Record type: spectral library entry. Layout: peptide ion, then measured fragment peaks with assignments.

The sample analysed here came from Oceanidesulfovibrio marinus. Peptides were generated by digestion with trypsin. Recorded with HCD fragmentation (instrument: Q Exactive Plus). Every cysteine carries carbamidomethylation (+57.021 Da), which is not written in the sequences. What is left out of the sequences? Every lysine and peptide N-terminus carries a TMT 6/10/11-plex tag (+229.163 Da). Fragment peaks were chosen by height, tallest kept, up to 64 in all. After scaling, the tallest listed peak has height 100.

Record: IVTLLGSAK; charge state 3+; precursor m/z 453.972
104.05 (7)
117.07 (6) <GS-CO internal>
120.08 (25)
136.08 (4)
145.06 (10) <GS internal>
150.06 (6)
159.08 (7) <SA internal>
166.09 (8)
171.11 (6) <LG internal>
183.15 (4)
198.09 (4)
230.17 (40) <intact tag>
237.17 (8)
240.13 (5)
248.18 (3)
258.67 (3) <y3-H2O 2+>
263.18 (5)
285.69 (29)
287.18 (20) <y4-H2O 2+>
315.26 (6) <a1>
319.73 (4)
329.24 (5)
343.25 (20) <b1>
369.72 (4)
375.27 (4)
376.28 (100) <y1>
408.73 (3)
442.32 (20) <b2>
447.31 (48) <y2>
447.59 (5)
473.33 (36)
476.31 (13)
477.32 (9)
492.30 (6)
499.34 (4)
501.26 (7)
513.32 (4)
515.34 (5)
523.34 (8)
525.36 (30) <b3-H2O>
531.33 (15)
534.34 (28) <y3>
543.37 (78) <b3>
570.38 (11)
573.35 (26) <y4-H2O>
591.37 (79) <y4>
601.33 (5)
612.43 (7)
620.36 (4)
622.41 (4)
623.34 (4)
628.47 (7)
630.37 (6)
638.44 (24) <b4-H2O>
650.41 (9)
655.45 (4)
656.45 (89) <b4>
660.39 (6)
678.40 (24)
686.44 (6) <y5-H2O>
704.45 (7) <y5>
769.54 (8) <b5>
791.49 (6)
826.56 (6) <b6>
ID confidence: confident

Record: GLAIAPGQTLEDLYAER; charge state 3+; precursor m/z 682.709
101.07 (17) <imm(Q)>
120.08 (28)
155.08 (9)
170.85 (28)
170.86 (22)
172.11 (14)
175.12 (17) <y1>
176.16 (9)
187.14 (7)
200.10 (12)
230.17 (83) <intact tag>
276.13 (11)
283.14 (32) <PGQ internal>
362.21 (14)
366.18 (16)
375.20 (12) <y3>
375.74 (8)
376.27 (96)
384.19 (8) <PGQT internal>
390.20 (61)
400.27 (7) <b2>
449.27 (13)
456.34 (8)
460.22 (11)
461.27 (18)
463.31 (35)
471.31 (34) <b3>
489.27 (46)
489.36 (44)
538.26 (16) <y4>
556.40 (8) <a4>
557.83 (18)
578.33 (37)
584.40 (100) <b4>
602.44 (31)
636.34 (28)
637.91 (13)
651.35 (20) <y5>
655.43 (100) <b5>
674.41 (19)
674.91 (28)
684.33 (7)
687.34 (6) <y12-H2O 2+>
687.83 (6) <y12-NH3 2+>
691.42 (40)
696.34 (7) <y12 2+>
730.50 (23)
750.47 (8)
764.39 (34)
766.37 (17) <y6>
768.48 (16)
804.50 (14)
877.48 (32)
877.57 (49)
895.41 (26) <y7>
915.55 (12)
976.64 (30)
990.56 (31)
1008.49 (13)
1043.61 (6)
1109.55 (13) <y9>
1136.67 (25)
1207.71 (63)
1211.71 (17)
ID confidence: confident

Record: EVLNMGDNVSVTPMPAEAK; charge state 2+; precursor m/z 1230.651
108.06 (3)
136.73 (9)
136.74 (5)
136.79 (9)
136.80 (5)
176.16 (3)
230.17 (31) <intact tag>
298.14 (3) <PAE internal>
307.65 (3)
307.78 (3)
331.22 (6) <a1>
359.21 (33) <b1>
376.27 (44) <y1>
430.29 (9) <a2>
447.31 (48) <y2>
458.28 (42) <b2>
543.37 (4) <a3>
571.36 (38) <b3>
576.35 (18) <y3>
588.39 (3)
601.31 (3)
647.39 (3) <y4>
685.41 (41) <b4>
726.44 (3) <y5-H2O>
743.44 (4)
744.44 (88) <y5>
788.45 (6) <a5>
816.45 (30) <b5>
873.47 (10) <b6>
875.49 (6) <y6>
971.55 (3)
972.54 (100) <y7>
987.49 (3)
988.50 (54) <b7>
1029.56 (4)
1073.58 (66) <y8>
1102.54 (24) <b8>
1172.66 (13) <y9>
1173.62 (8)
1201.61 (34) <b9>
1208.63 (6)
1213.14 (3)
1221.64 (23) <parent-H2O 2+>
1222.14 (46) <parent-NH3 2+>
1259.69 (38) <y10>
1270.63 (5) <b10-H2O>
1288.64 (18) <b10>
1358.75 (9) <y11>
1359.74 (5)
1369.70 (15) <b11-H2O>
1387.71 (25) <b11>
1444.74 (6)
1470.75 (9) <b12-H2O>
1472.80 (22) <y12>
1488.75 (30) <b12>
1587.82 (3) <y13>
1644.85 (13) <y14>
1716.85 (13) <b14>
1775.89 (6) <y15>
1889.92 (7) <y16>
2003.01 (4) <y17>
2013.98 (4) <b17>
2302.16 (3)
2303.16 (7)
ID confidence: confident

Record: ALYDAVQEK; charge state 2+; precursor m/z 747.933
110.07 (4)
173.15 (2)
175.12 (7)
175.16 (3)
176.16 (4)
186.98 (2)
186.99 (2)
187.10 (2)
230.17 (38) <intact tag>
248.18 (3)
259.14 (5)
273.21 (6) <a1>
301.21 (20) <b1>
301.67 (2)
315.26 (4)
343.25 (11)
376.28 (18) <y1>
386.30 (3) <a2>
414.29 (19) <b2>
426.74 (4)
456.34 (5)
472.24 (2)
492.27 (2)
505.32 (8) <y2>
543.37 (2)
575.35 (11)
577.35 (8) <b3>
607.29 (6)
629.42 (2)
633.38 (11) <y3>
679.90 (3)
691.43 (2)
692.38 (29) <b4>
698.42 (3)
706.91 (2)
715.41 (100) <y4-NH3>
732.45 (7) <y4>
738.41 (3)
738.92 (6) <parent-H2O 2+>
739.42 (7) <parent-NH3 2+>
739.91 (4)
763.42 (8) <b5>
802.48 (2)
803.48 (24) <y5>
855.48 (5)
862.49 (7) <b6>
886.55 (3)
887.56 (6)
918.51 (7) <y6>
919.49 (3)
974.49 (3)
990.55 (4) <b7>
1081.57 (8) <y7>
1087.57 (2)
1119.59 (4) <b8>
1137.60 (3)
1151.57 (2)
1194.66 (5) <y8>
1265.69 (3)
1271.69 (2)
1275.71 (2)
1335.71 (2)
1336.73 (10)
1337.73 (14)
ID confidence: confident